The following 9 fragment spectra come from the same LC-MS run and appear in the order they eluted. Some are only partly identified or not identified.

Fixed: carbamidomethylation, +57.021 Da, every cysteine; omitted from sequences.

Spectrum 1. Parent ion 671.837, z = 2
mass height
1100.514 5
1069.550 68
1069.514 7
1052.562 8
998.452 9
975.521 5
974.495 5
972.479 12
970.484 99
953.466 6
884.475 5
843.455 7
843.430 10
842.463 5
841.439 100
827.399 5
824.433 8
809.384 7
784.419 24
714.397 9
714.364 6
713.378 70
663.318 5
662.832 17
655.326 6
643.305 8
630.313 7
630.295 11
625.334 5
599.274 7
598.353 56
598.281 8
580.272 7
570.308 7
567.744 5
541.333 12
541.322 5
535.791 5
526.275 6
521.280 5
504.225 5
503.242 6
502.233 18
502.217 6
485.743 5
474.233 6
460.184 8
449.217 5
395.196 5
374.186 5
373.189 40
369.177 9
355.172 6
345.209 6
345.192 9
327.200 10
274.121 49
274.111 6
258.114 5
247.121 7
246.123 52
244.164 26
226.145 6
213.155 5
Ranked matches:
* CLVEGAN[+0.9840]GPVTPK [0.99]
Peak labels: 244.164 (y2+), 246.123 (a2+), 274.121 (b2+), 327.200 (y3-H2O+), 345.192 (a3+), 345.209 (y3+), 369.177 (internal N[+0.9840]GPV), 373.189 (b3+), 474.233 (a4+), 485.743 (y10++), 502.233 (b4+), 526.275 (y11-H2O++), 541.333 (y5+), 598.353 (y6+), 630.295 (b6+), 662.832 (p-H2O++), 663.318 (p-NH3++), 713.378 (y7+), 784.419 (y8+), 841.439 (y9+), 970.484 (y10+), 998.452 (b10+), 1069.550 (y11+)

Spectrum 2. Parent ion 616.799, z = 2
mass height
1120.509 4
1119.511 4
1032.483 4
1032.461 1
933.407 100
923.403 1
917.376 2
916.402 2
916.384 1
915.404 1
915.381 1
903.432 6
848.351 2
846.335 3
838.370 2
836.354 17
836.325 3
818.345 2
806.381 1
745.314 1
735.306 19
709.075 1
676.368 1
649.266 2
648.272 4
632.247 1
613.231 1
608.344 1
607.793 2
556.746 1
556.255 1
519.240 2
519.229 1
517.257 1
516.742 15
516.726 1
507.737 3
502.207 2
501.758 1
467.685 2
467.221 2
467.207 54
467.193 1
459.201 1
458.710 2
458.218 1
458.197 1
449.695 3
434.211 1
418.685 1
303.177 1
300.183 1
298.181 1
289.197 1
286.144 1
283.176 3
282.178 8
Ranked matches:
* LSEPTSEWQR [0.40]
* anything else [0.60]
Peak labels: 303.177 (y2+), 507.737 (y8-H2O++), 516.742 (y8++), 607.793 (p-H2O++), 806.381 (y6+), 903.432 (y7+), 1032.483 (y8+), 1119.511 (y9+), 1120.509 (y9+ isotope)

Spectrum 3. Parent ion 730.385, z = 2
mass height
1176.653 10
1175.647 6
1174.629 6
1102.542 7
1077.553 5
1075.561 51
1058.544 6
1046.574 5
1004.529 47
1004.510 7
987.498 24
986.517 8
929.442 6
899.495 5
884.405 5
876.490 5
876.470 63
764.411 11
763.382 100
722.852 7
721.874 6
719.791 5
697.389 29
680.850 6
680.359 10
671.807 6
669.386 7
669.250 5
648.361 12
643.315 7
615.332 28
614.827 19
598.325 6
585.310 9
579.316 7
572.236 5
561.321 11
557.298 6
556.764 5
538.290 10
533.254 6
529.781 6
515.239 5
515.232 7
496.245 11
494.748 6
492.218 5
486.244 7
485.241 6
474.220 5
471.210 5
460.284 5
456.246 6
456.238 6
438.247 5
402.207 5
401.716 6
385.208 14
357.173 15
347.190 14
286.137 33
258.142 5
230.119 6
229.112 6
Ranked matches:
* VGEVAQLN[+0.9840]STIEAK [0.99]
Peak labels: 258.142 (a3+), 286.137 (b3+), 347.190 (y3+), 385.208 (b4+), 456.246 (b5+), 460.284 (y4+), 529.781 (y10-NH3++), 538.290 (y10++), 561.321 (y5+), 579.316 (y11-NH3++), 648.361 (y6+), 680.359 (b7-NH3+), 680.850 (y13++), 697.389 (b7+), 721.874 (p-NH3++), 763.382 (y7+), 876.470 (y8+), 986.517 (y9-H2O+), 987.498 (y9-NH3+), 1004.529 (y9+), 1058.544 (y10-NH3+), 1075.561 (y10+), 1174.629 (y11+)

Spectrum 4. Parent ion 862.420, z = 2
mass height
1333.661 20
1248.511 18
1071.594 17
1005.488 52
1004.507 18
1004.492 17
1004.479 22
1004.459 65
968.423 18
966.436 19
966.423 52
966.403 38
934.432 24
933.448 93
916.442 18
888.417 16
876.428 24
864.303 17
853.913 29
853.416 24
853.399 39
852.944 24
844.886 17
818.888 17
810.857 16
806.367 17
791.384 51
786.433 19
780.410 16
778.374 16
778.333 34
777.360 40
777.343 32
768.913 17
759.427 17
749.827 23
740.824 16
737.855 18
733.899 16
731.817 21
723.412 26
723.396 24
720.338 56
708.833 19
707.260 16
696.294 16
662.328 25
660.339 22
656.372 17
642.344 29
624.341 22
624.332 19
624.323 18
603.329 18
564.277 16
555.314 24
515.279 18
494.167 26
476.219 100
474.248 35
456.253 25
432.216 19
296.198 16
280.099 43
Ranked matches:
* IISMGW[+31.9898]AGVDPSVM[+15.9949]GR [0.30]
* IISM[+31.9898]GWAGVDPSVM[+15.9949]GR [0.05]
* anything else [0.65]
The fragments leave the site open.
Peak labels for the leading candidate: 296.198 (b3-H2O+), 494.167 (internal SMGW[+31.9898]), 662.328 (y6+), 720.338 (b6+), 740.824 (y14-NH3++), 777.360 (y7+), 791.384 (b7+), 853.399 (p-H2O++), 853.913 (p-NH3++), 876.428 (y8+), 933.448 (y9+), 1004.479 (y10+)

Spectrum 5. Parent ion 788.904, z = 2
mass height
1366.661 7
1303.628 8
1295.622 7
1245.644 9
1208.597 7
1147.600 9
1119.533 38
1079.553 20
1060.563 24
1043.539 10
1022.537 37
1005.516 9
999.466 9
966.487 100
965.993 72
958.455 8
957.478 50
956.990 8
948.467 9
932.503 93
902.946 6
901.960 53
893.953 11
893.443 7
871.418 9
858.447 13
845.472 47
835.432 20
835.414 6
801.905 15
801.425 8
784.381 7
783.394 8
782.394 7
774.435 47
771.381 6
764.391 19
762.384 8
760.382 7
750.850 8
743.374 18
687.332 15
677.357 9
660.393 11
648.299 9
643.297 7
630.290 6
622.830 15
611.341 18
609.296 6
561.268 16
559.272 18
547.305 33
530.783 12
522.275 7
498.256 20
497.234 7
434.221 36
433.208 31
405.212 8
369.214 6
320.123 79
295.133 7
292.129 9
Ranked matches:
* PLASEIMASANFTPK [0.95]
Peak labels: 369.214 (b4+), 498.256 (b5+), 611.341 (b6+), 677.357 (y6+), 764.391 (y7+), 835.432 (y8+), 948.467 (y9-H2O+), 1079.553 (y10+), 1208.597 (y11+), 1295.622 (y12+), 1366.661 (y13+)

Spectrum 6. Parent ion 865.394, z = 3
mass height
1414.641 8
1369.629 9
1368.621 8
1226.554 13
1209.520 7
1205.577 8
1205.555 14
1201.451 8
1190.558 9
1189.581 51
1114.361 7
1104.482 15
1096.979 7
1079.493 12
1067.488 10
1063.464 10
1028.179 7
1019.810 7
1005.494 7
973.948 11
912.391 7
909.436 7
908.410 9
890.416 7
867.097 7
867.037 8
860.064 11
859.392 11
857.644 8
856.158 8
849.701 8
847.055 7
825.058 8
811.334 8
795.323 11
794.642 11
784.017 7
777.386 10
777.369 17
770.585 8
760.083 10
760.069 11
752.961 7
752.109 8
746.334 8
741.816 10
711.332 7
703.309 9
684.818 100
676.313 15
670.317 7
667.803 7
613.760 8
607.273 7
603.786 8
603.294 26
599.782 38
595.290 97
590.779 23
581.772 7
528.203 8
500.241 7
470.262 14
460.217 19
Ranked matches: not identified

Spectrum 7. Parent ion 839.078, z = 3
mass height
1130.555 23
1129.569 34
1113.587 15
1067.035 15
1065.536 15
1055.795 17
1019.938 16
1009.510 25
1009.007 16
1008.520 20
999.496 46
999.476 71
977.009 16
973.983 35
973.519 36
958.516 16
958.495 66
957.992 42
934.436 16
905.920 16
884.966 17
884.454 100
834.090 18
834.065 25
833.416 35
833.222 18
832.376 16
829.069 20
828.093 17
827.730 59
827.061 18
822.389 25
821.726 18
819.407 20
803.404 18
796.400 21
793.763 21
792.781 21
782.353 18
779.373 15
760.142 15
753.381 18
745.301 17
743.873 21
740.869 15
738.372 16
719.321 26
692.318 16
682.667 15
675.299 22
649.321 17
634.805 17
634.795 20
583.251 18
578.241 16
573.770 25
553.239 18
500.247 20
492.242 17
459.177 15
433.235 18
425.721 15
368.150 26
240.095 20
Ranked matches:
* EQQNTFYEILHLPNLNEEQR [0.40]
* anything else [0.60]
Peak labels: 240.095 (b2-H2O+), 368.150 (b3-H2O+), 500.247 (y8++), 583.251 (b5-H2O+), 675.299 (y5+), 753.381 (y18+++), 833.416 (p-NH3+++), 884.454 (y14++), 957.992 (y15++), 958.495 (y15++ isotope), 999.476 (y8+), 999.496 (y16-H2O++), 1008.520 (y16++), 1065.536 (y17++), 1129.569 (y18++)

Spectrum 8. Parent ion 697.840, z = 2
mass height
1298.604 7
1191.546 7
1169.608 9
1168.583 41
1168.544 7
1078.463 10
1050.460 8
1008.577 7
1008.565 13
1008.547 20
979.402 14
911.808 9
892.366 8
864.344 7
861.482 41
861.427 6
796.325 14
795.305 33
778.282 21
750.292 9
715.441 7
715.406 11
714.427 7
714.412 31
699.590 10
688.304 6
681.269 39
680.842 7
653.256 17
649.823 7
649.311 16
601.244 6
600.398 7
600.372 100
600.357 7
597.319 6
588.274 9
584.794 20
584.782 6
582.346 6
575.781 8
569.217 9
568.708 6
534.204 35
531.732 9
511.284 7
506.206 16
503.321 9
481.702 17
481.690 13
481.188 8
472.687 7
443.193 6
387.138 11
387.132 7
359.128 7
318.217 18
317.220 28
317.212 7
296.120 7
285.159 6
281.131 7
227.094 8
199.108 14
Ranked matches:
* PECFFNPSVIGK [0.99]
Peak labels: 199.108 (a2+), 317.220 (y3+), 387.132 (b3+), 503.321 (y5+), 506.206 (a4+), 534.204 (b4+), 569.217 (internal CFFN), 575.781 (y10-H2O++), 584.794 (y10++), 600.372 (y6+), 649.311 (y11++), 681.269 (b5+), 714.412 (y7+), 778.282 (b6-NH3+), 795.305 (b6+), 861.482 (y8+), 892.366 (b7+), 979.402 (b8+), 1008.547 (y9+), 1078.463 (b9+), 1168.583 (y10+), 1191.546 (b10+)

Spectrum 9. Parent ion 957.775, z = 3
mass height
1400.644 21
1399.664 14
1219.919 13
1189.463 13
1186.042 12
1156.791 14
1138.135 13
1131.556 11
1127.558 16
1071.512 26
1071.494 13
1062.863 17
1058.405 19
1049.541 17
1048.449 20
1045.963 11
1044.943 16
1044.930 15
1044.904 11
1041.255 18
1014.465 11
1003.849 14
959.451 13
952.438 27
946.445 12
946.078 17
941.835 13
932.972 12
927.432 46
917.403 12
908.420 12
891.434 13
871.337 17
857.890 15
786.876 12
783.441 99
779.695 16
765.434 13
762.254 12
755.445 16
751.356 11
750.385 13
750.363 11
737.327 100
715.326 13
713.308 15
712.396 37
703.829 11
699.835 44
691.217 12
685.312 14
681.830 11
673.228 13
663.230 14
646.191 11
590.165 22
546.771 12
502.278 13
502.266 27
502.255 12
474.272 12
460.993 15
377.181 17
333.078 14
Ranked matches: not identified

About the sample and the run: The sample under study is from Candidatus Lokiarchaeum ossiferum. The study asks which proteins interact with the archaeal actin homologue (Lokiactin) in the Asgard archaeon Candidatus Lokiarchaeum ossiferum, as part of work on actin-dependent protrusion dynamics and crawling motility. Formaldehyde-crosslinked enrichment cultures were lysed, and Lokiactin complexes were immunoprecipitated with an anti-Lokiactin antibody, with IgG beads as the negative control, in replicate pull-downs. Sample details: material: formaldehyde-crosslinked cell lysate; treatment: anti-Lokiactin antibody pull-down; extract: immunoprecipitation, on-bead digest. Protease: trypsin. The mass spectrometer was timsTOF HT.